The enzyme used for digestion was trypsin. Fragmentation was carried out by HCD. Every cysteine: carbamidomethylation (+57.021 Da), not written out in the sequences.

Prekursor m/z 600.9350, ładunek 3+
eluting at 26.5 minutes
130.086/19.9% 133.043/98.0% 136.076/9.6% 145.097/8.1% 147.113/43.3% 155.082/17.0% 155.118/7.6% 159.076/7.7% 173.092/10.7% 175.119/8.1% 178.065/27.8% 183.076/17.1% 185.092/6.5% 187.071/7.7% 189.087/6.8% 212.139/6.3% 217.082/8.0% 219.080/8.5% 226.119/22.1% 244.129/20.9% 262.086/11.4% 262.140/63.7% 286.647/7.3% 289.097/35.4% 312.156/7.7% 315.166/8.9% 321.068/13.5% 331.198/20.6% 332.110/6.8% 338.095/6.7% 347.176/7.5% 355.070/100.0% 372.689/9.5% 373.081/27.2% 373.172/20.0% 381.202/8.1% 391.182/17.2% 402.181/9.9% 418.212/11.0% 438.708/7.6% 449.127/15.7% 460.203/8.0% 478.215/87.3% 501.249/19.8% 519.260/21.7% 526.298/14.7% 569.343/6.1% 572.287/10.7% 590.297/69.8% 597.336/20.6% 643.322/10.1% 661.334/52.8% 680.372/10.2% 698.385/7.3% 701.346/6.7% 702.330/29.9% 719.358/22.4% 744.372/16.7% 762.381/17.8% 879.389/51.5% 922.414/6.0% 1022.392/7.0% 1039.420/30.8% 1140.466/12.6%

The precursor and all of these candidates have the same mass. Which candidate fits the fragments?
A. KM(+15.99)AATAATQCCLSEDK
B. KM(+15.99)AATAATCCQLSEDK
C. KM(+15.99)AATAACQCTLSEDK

B, KM(+15.99)AATAATCCQLSEDK. b and y ion matches: 12 for A, 15 for B and 10 for C.

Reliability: very high, 99%
Assigned peaks:
m/z 133.043: imm C(cam)
m/z 478.215: y(4)
m/z 590.297: b(6)
m/z 262.140: y(2)
m/z 661.334: b(7)
m/z 879.389: y(7)
m/z 147.113: y(1)
m/z 289.097: internal-CQ
m/z 1039.420: y(8)
m/z 702.330: y(6)-NH3
m/z 719.358: y(6)
m/z 519.260: b(5)
m/z 244.129: y(2)-H2O
m/z 597.336: b(7)-CH4SO
m/z 373.172: y(3)-H2O
m/z 130.086: y(1)-NH3
m/z 501.249: b(5)-H2O
m/z 762.381: b(8)
m/z 391.182: y(3)
m/z 155.082: internal-AT-H2O
m/z 744.372: b(8)-H2O
m/z 449.127: internal-CCQ
m/z 526.298: b(6)-CH4SO
m/z 321.068: internal-CC
m/z 1140.466: y(9)
m/z 262.086: internal-TC
m/z 418.212: b(4)
m/z 173.092: internal-AT
m/z 572.287: b(6)-H2O
m/z 643.322: b(7)-H2O
m/z 402.181: internal-CQL
m/z 372.689: b(8)-H2O^2
m/z 315.166: internal-AATA
m/z 219.080: internal-M(+15.99)A
m/z 145.097: internal-AT-CO
m/z 460.203: y(4)-H2O
m/z 217.082: internal-SE
m/z 347.176: b(3)
m/z 698.385: b(8)-CH4SO
m/z 286.647: b(6)-H2O^2
m/z 1022.392: y(8)-NH3
m/z 332.110: internal-SED
m/z 189.087: internal-SE-CO
m/z 701.346: y(6)-H2O
m/z 212.139: b(2)-CH4SO
m/z 922.414: b(9)